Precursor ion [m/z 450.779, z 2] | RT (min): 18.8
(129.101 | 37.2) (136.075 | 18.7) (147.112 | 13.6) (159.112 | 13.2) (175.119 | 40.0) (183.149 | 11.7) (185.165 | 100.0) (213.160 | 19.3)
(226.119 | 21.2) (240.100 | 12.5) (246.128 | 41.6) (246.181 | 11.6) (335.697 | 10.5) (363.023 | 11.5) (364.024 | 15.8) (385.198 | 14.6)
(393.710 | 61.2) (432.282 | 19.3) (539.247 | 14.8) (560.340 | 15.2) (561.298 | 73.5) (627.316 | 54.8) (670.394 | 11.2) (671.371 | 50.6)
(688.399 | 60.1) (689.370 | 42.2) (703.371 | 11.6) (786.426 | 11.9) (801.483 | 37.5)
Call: VLQQSVVK - 99%
Mods: none
Chemical formula: C40H73N11O12
Theoretical neutral mass: 899.5440 Da
Intensity explained: 45%
Backbone bonds with an ion: 6 of 7
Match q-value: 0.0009
Protein's organism: Canis lupus
Order taken from the database: S5-V6
Peak annotations: [(129.10, "y1-H2O"), (147.11, "y1"), (185.17, "a2"), (213.16, "b2"), (246.18, "y2"), (335.70, "y6-H2O 2+"), (432.28, "y4"), (560.34, "y5"), (670.39, "y6-H2O"), (671.37, "y6-NH3"), (688.40, "y6"), (801.48, "y7")]

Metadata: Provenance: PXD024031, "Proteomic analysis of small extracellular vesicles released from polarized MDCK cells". Species sampled: Canis lupus familiaris. The sample: strain: MDCK; material: small extracellular vesicles (100,000 g pellet) from conditioned medium; medium: culture medium without fetal bovine serum. Digestion protease: trypsin. Acquisition instrument: Q Exactive.